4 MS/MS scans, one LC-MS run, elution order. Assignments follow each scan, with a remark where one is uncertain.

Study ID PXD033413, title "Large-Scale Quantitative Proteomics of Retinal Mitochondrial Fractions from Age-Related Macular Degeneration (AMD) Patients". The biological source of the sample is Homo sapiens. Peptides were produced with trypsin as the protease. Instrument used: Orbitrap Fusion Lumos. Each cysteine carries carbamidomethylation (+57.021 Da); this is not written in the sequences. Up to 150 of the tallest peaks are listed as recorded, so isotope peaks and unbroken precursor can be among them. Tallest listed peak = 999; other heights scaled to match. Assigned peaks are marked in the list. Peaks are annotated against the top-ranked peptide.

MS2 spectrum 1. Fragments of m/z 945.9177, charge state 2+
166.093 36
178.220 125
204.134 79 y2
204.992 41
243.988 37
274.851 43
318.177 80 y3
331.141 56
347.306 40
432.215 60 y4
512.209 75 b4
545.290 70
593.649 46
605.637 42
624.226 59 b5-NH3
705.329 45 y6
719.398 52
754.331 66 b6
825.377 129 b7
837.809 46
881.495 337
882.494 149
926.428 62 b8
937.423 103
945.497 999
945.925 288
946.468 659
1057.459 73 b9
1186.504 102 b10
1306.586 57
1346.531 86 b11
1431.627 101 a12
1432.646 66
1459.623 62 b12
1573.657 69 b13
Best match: [Glu->pyro-Glu]-EREDEIATMECINNGK
Reliability: 0.60
Other possibilities: none

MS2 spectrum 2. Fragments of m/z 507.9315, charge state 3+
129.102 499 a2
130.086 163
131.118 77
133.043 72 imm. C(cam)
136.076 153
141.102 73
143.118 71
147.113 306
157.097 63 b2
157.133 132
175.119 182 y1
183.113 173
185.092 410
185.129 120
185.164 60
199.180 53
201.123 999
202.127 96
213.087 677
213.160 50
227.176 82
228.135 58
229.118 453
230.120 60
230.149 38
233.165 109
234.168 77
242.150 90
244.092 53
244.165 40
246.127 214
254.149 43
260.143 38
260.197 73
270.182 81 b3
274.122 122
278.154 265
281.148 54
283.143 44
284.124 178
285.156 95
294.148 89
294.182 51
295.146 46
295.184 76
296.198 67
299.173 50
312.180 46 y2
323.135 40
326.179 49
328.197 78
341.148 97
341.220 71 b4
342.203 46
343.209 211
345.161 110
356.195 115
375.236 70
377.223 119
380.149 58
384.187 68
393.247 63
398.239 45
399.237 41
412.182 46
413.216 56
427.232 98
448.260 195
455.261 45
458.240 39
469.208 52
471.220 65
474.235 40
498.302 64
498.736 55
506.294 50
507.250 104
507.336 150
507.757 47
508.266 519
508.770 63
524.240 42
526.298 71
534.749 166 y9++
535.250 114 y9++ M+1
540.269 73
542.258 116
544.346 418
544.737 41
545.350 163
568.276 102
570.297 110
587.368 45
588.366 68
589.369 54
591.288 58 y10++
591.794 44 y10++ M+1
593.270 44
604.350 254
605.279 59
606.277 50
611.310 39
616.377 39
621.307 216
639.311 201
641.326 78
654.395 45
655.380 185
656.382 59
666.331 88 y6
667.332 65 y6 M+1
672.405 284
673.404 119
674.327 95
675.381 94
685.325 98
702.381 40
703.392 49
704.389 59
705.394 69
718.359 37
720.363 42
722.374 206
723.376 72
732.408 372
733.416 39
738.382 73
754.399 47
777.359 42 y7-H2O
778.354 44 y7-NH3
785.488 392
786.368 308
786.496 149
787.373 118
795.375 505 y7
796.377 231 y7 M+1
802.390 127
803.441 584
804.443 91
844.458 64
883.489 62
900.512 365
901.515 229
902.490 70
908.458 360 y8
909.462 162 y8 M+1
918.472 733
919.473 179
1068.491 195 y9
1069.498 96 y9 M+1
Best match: GVIALCIED[Dehydrated]GSIHR
Reliability: 0.60
Other possibilities: GVIALCIEDGS[Dehydrated]IHR 0.10

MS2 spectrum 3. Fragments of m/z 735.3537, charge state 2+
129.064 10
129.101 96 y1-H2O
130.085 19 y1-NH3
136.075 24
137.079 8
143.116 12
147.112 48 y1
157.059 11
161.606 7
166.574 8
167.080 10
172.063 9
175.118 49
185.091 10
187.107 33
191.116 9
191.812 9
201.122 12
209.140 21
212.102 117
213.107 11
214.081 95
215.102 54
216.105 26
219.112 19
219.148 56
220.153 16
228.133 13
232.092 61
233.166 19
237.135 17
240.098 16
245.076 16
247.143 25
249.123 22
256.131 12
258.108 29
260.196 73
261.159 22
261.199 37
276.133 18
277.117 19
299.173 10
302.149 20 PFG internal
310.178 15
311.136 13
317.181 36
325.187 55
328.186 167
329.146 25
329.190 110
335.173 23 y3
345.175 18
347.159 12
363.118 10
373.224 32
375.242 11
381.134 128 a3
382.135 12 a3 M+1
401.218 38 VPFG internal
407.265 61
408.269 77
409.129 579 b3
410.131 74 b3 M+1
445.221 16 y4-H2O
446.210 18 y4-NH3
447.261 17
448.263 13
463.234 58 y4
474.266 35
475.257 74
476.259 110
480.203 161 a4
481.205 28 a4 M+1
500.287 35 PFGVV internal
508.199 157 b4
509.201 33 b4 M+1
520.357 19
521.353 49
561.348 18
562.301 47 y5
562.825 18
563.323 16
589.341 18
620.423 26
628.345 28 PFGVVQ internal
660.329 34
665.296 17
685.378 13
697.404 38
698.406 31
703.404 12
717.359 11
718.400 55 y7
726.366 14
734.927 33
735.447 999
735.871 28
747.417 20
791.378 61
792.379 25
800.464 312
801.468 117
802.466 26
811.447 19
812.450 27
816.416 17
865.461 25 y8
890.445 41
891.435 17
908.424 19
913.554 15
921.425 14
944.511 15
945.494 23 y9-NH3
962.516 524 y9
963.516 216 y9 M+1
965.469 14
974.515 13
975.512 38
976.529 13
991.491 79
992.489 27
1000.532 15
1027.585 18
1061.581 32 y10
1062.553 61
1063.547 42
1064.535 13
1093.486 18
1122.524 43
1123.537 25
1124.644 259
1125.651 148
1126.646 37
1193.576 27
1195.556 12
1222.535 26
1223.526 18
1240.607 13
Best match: CQ[Ammonia-loss]HVPFGVVQGMK
Reliability: 0.75
Other possibilities: none

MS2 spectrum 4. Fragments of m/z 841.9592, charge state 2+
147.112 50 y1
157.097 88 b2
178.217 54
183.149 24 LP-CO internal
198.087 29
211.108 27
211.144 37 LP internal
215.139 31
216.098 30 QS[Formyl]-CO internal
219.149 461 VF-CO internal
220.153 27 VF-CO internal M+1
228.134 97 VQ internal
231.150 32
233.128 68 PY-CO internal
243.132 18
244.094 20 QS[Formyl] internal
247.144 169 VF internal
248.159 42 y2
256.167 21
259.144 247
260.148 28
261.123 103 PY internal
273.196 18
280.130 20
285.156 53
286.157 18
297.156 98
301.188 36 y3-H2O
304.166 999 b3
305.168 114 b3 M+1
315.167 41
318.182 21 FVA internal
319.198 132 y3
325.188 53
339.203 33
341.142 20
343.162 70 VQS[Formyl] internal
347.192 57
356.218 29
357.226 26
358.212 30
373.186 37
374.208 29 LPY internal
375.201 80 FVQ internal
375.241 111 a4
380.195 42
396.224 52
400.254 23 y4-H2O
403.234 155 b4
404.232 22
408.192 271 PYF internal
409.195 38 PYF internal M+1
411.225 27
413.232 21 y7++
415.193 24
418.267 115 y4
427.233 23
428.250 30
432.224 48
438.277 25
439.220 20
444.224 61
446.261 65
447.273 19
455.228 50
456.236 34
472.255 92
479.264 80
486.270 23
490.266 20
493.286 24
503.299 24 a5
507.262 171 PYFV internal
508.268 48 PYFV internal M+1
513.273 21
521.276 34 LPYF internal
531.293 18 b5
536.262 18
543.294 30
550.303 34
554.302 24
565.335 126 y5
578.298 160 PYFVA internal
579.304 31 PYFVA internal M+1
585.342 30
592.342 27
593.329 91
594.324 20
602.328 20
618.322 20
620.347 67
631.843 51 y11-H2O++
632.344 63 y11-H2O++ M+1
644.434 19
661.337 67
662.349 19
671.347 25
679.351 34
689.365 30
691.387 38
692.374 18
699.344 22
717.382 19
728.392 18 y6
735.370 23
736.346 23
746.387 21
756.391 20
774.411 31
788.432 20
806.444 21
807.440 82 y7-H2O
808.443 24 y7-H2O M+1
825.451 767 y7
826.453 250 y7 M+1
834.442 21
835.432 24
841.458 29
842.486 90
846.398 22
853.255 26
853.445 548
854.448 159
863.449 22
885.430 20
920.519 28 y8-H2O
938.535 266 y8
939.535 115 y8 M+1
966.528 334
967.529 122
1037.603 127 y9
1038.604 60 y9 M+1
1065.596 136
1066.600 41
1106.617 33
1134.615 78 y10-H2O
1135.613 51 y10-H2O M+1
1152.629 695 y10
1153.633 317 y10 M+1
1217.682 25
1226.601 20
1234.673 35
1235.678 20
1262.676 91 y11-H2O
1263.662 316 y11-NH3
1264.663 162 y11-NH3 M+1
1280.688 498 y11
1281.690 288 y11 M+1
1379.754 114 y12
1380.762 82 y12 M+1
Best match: GVFVQS[Formyl]VLPYFVATK
Reliability: 0.90
Other possibilities: none